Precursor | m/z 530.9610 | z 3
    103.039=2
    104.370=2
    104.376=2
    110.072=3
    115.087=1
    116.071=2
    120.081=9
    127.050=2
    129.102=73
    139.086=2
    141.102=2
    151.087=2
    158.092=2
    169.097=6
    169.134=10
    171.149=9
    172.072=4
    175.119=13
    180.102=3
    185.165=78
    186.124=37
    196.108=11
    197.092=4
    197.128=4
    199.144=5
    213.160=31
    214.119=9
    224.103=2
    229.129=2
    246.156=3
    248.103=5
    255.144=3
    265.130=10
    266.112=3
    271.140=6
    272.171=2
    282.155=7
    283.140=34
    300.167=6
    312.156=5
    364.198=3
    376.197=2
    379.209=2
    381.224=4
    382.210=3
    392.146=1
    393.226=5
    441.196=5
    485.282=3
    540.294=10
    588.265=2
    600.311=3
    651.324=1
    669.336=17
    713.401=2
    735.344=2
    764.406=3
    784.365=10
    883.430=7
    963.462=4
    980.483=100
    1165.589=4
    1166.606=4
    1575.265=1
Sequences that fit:
#1 IVVNGKPVDEFFAR, 99%
Mods: none; Elemental formula: C74H115N19O20; Theoretical neutral mass: 1589.8566 Da; Precursor mass error: +2.9 ppm; Order not shown by the fragments: I1-V2, V3-N4, G5-K6
Interpreted peaks: 175.119 (y1); 246.156 (y2); 393.226 (y3); 540.294 (y4); 669.336 (y5); 784.365 (y6); 883.430 (y7); 980.483 (y8); 1165.589 (y10); 213.160 (b2); 158.092 (y1-NH3); 229.129 (y2-NH3); 376.197 (y3-NH3); 651.324 (y5-H2O); 963.462 (y8-NH3); 185.165 (a2); 169.134 (internal PV-CO); 171.149 (internal VV-CO); 172.072 (internal NG); 186.124 (internal GK); 197.128 (internal PV); 199.144 (internal VV); 214.119 (internal VN); 271.140 (internal VNG); 300.167 (internal NGK); 312.156 (internal PVD); 392.146 (internal DEF); 441.196 (internal PVDE); 588.265 (internal PVDEF); 120.081 (immonium F)
Looks chimeric with: GLAHITGGGLLDNVPR/3 at m/z 530.63, with 272.171 (y2); 379.209 (b4); 485.282 (y4); 600.311 (y5); 764.406 (b9)

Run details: The sample under study is from Bordetella bronchiseptica. Experimental condition: material: cells; medium: Stainer-Scholte medium. Digestion protease: trypsin. Measured on Q Exactive.